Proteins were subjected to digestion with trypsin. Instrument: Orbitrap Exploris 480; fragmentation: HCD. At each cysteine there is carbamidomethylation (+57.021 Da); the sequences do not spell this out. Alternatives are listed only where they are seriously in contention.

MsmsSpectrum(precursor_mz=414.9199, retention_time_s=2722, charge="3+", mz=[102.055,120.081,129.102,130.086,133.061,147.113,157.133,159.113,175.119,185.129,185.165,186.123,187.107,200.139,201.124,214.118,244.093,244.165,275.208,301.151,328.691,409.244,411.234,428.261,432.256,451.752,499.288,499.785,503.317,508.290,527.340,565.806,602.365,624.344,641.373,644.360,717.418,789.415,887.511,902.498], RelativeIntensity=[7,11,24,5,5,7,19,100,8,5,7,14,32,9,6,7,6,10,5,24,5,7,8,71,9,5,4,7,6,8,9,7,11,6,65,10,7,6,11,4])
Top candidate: KVILDEIERK (confidence 0.90)
PTMs: none
Calculated monoisotopic mass: 1241.7343 Da
Precursor mass error: +2.8 ppm
Explained intensity: 19%
Bond coverage: 5 of 9
Measured neutral mass: 1241.738 Da
Ion assignments: y1-H2O at 129.10, y3 at 432.26, y4-H2O at 527.34, y8++ at 508.29, p-NH3+++ at 409.24, y8-NH3++ at 499.79, E immonium at 102.06, y1 at 147.11, y6 at 789.42, y7++ at 451.75, y5-H2O++ at 328.69, y1-NH3 at 130.09, y7 at 902.50, y8-H2O++ at 499.29